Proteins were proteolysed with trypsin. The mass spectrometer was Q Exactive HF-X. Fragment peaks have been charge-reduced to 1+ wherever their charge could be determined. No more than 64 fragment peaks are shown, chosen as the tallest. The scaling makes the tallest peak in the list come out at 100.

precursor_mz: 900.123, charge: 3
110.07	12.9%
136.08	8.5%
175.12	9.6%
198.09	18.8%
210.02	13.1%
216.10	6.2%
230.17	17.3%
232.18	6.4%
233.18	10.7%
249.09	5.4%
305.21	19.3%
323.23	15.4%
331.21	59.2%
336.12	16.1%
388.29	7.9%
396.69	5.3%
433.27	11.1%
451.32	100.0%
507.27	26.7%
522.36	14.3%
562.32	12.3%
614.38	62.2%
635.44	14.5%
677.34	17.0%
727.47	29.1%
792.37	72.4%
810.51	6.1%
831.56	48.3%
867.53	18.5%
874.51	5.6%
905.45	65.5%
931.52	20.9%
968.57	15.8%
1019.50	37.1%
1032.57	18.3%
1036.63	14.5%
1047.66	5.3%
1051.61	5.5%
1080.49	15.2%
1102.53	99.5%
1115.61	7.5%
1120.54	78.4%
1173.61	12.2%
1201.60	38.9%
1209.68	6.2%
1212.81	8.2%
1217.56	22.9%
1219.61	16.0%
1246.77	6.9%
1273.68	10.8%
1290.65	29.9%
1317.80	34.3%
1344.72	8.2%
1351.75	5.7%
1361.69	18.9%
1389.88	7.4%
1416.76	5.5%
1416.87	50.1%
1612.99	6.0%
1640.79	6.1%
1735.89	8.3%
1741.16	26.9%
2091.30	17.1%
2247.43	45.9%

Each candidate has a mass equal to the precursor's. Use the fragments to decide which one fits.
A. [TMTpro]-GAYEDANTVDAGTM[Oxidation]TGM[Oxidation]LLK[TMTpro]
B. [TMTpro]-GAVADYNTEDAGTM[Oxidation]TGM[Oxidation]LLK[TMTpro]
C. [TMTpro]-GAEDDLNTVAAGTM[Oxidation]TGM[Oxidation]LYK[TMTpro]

C

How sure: 0.99
Annotated peaks:
- 136.08: immonium Y
- 198.09: internal-NT-H2O
- 216.10: internal-NT
- 249.09: internal-TM[Oxidation]
- 305.21: tag ion
- 433.27: b2
- 451.32: y1
- 562.32: b3
- 614.38: y2
- 677.34: b4
- 727.47: y3
- 792.37: b5
- 810.51: y4-CH4SO
- 867.53: y5-CH4SO
- 874.51: y4
- 905.45: b6
- 931.52: y5
- 968.57: y6-CH4SO
- 1019.50: b7
- 1032.57: y6
- 1102.53: b8-H2O
- 1115.61: y7-CH4SO
- 1120.54: b8
- 1201.60: b9-H2O
- 1219.61: b9
- 1273.68: y9-CH4SO
- 1290.65: b10
- 1344.72: y10-CH4SO
- 1361.69: b11